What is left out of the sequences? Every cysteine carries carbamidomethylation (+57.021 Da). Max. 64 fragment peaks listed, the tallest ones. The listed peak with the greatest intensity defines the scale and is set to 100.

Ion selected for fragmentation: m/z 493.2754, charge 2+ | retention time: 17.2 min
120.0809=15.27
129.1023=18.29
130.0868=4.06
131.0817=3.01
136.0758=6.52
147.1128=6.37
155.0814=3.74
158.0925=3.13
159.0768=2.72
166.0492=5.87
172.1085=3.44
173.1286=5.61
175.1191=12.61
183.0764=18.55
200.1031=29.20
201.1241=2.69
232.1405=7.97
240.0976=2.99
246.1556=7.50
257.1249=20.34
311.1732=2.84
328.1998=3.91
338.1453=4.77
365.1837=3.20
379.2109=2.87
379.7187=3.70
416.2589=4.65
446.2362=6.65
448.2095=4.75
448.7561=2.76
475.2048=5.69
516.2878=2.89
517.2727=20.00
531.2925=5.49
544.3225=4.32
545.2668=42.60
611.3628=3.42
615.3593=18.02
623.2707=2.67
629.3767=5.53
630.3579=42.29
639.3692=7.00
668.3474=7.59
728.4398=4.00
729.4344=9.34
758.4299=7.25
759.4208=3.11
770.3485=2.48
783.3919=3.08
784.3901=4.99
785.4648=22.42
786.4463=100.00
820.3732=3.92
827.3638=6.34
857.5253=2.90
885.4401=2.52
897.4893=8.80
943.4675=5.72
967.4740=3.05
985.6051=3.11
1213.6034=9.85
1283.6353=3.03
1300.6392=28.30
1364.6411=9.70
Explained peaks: 158.0925 [y1-NH3] | 172.1085 [a2] | 175.1191 [y1] | 183.0764 [b2-NH3] | 200.1031 [b2] | 240.0976 [b3-NH3] | 246.1556 [y2] | 257.1249 [b3] | 446.2362 [y4] | 517.2727 [y5] | 630.3579 [y6] | 786.4463 [y8]
Assignment: AQGVLAAQ(deam)AR
ID confidence: 0.98
Next best: n/a
Molecular formula: C41H72N14O14
Error: +1.0 ppm
Share of listed intensity explained: 42%
Backbone bonds with an ion: 7 of 9
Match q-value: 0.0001
Source protein: Laminin subunit beta-2 (LAMB2, P55268)
Location: 1721-1730
Taxon: Homo sapiens

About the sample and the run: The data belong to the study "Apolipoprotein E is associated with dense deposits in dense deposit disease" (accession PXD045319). The sample analysed here came from Homo sapiens. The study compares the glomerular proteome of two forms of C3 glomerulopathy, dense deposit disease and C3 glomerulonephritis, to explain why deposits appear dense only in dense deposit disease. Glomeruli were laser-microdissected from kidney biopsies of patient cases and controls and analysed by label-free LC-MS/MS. Experimental condition: material: laser-microdissected glomeruli (FFPE kidney biopsy). The digest was prepared with trypsin.